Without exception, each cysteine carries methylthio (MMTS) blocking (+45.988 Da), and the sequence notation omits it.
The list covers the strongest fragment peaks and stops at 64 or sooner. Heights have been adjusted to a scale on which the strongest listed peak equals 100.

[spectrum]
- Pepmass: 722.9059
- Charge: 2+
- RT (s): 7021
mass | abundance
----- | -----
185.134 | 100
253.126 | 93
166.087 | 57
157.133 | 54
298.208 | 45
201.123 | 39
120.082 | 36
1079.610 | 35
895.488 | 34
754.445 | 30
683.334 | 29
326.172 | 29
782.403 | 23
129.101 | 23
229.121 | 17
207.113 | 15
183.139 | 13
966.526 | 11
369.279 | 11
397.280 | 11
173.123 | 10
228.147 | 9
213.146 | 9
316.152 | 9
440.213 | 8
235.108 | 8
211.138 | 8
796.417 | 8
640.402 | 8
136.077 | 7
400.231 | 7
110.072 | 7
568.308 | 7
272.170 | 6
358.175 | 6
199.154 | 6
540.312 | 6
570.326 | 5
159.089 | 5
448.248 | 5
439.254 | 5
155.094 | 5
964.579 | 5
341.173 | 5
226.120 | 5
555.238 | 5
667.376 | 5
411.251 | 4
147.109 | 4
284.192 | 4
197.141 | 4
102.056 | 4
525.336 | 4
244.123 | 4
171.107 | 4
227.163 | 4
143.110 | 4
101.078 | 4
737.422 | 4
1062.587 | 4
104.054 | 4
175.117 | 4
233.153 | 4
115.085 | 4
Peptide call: LALVKDNPLDISF
Reliability: 0.99
Formula: C67H109N15O20
Mass error: -0.1 ppm
Matched intensity: 38%
Measured neutral mass: 1443.797 Da
Explained peaks:
120.082 immonium F
157.133 a2
166.087 y1
235.108 y2-H2O
298.208 b3
316.152 internal DIS
326.172 internal PLD
358.175 internal KDN
397.280 b4
439.254 internal PLDI
440.213 internal DNPL
540.312 b10(2+)
640.402 b6
737.422 b7-NH3
754.445 b7
964.579 b9
1062.587 b10-NH3
1079.610 b10

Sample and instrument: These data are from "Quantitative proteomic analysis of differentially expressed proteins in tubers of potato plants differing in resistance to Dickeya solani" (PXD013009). Derived from Solanum tuberosum. Lyophilized tuber tissue solubilized in ammonium bicarbonate/SDS, acetone precipitated, Lys-C and trypsin digested; nanoACQUITY BEH C18 nano-LC (5-35% acetonitrile, 180 min) coupled to Q Exactive, data-dependent MS/MS. Recorded for this sample: material: tuber tissue. Proteins were subjected to digestion with trypsin. Analysis was carried out on Q Exactive.